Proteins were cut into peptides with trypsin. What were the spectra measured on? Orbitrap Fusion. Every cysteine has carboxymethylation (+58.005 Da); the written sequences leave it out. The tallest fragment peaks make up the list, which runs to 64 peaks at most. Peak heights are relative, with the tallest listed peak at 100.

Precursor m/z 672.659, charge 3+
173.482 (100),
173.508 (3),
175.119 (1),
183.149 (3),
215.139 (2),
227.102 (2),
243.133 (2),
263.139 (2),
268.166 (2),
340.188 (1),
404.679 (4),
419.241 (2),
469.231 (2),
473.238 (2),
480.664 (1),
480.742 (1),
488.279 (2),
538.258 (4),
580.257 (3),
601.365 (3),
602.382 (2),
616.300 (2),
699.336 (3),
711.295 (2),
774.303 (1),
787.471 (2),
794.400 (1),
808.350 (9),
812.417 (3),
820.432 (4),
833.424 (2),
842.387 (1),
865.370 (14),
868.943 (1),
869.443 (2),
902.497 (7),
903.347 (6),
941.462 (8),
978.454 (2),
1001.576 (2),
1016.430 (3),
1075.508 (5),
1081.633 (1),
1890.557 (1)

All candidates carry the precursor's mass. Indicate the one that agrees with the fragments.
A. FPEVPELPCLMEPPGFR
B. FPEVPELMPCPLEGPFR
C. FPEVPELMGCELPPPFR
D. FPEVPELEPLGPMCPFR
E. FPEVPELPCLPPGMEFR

Which one? D, FPEVPELEPLGPMCPFR.

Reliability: 99%
Annotated peaks: y7 865.37, y6 808.35, b8 941.46, y9 1075.51, y9++ 538.26, y6++ 404.68, y4 580.26, b6 699.34, b7 812.42, y3 419.24, b4 473.24, y8 978.45, y5 711.30, int PLG 268.17, int PELE 469.23, y1 175.12, int PEL 340.19